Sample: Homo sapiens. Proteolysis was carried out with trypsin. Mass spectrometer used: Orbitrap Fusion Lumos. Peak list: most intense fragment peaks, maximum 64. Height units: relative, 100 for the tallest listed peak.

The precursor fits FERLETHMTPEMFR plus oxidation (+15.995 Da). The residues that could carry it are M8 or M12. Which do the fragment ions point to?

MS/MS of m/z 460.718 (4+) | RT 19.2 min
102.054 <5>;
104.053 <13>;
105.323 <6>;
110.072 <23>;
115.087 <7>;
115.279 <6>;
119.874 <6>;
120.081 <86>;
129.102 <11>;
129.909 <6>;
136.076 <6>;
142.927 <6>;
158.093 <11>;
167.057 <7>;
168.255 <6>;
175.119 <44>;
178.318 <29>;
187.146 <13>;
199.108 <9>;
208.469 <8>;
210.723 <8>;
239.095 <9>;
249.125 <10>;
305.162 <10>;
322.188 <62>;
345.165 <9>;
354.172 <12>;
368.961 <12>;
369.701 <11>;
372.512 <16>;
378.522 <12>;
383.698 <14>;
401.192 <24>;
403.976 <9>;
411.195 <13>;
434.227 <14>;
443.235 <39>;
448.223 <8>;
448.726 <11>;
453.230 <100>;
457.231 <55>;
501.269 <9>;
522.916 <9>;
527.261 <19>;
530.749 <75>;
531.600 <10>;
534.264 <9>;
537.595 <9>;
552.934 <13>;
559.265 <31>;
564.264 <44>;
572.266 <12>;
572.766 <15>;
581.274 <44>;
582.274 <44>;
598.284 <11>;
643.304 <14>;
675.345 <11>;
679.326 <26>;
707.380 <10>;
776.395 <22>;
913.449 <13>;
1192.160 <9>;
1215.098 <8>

With the modification on M8 there is a fit to y3 at 453.230, b8 2+ at 530.749 and y4 at 582.274; with it on M12 there is not. The modification is located at M8, i.e. FERLETHM(+15.99)TPEMFR.

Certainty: almost certain, 99%
Peaks accounted for: 175.119 is y1; 322.188 is y2; 453.230 is y3; 582.274 is y4; 679.326 is y5; 675.345 is b5; 776.395 is b6; 913.449 is b7; 457.231 is b7 2+; 530.749 is b8 2+; 354.172 is b8 3+; 581.274 is b9 2+; 158.093 is y1-NH3; 305.162 is y2-NH3; 564.264 is y4-H2O; 448.223 is b7-H2O 2+; 572.266 is b9-H2O 2+; 572.766 is b9-NH3 2+; 249.125 is a2; 199.108 is internal TP; 102.054 is immonium E; 104.053 is immonium M; 110.072 is immonium H; 120.081 is immonium F